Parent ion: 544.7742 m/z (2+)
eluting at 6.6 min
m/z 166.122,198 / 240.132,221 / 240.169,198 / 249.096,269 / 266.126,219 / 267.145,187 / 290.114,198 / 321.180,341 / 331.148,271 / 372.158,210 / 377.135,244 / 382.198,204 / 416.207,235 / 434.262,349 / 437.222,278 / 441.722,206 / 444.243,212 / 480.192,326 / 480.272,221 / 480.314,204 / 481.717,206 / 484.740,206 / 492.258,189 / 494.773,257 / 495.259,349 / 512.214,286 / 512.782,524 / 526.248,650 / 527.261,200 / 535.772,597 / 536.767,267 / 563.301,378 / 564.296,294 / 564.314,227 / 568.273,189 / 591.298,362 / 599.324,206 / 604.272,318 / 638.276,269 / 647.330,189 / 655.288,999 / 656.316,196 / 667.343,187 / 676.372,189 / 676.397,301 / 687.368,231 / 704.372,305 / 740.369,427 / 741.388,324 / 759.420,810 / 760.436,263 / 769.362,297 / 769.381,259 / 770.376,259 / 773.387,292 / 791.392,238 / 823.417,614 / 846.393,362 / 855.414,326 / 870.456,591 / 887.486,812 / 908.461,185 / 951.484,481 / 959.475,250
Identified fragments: y3 +SSK (321.180), y4 +L (434.262), y5 +E (563.301), y6 +I (676.397), y7 +M(+15.99) (823.417), y8 +Q (951.484), b2 +HQ (266.126), b4 +M(+15.99)I (526.248), b5 +E (655.288), b7 +LS (855.414), y8-CH4SO (887.486), b2-NH3 (249.096), b6-CH4SO (704.372), precursor-H2O++ (535.772)
Proposed peptide: HQM(+15.99)IELSSK (near certain)
Molecular formula: C45H77N13O16S | Theoretical neutral mass: 1087.5332 Da | Precursor error: +0.6 ppm | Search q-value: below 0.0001 | Protein's organism: Homo sapiens | Neutral mass: 1087.534 Da | Residues the ladder does not order: S8-K9

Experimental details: The sample derives from Homo sapiens. Experimental condition: material: cerebral cortex; clinical group: chronic traumatic encephalopathy; extract: sarkosyl-insoluble fraction. Peptides were generated by digestion with trypsin. Source instrument: timsTOF Pro.